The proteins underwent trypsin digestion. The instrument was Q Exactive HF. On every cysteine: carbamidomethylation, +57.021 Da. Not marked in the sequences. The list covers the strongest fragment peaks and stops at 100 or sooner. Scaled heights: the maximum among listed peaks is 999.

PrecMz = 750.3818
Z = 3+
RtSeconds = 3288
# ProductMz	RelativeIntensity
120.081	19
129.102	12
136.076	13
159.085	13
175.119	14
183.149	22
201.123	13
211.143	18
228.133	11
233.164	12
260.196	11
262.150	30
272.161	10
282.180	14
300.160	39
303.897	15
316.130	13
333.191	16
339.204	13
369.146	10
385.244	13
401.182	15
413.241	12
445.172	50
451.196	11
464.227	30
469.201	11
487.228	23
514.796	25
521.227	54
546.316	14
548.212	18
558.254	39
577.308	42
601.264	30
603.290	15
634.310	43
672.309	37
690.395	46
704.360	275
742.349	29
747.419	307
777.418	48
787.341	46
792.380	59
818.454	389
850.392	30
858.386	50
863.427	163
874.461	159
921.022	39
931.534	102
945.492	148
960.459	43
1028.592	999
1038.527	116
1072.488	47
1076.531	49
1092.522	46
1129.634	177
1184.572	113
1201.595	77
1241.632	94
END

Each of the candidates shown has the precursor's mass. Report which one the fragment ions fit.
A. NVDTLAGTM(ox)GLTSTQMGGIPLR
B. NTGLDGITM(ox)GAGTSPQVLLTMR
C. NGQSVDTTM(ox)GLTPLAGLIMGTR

The answer is C, NGQSVDTTM(ox)GLTPLAGLIMGTR. Count of matched b and y ions: 1 for A, 2 for B and 12 for C.

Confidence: 99%
Ions assigned:
mz,ion
1028.592,y10
818.454,y8
747.419,y7
1129.634,y11
931.534,y9
690.395,y6
577.308,y5
464.227,y4
601.264,b6
514.796,y10²⁺
183.149,PL-CO internal
211.143,PL internal
333.191,y3
175.119,y1
282.180,PLA internal
339.204,PLAG internal
469.201,b5-NH3
272.161,GLT internal
369.146,b4-H2O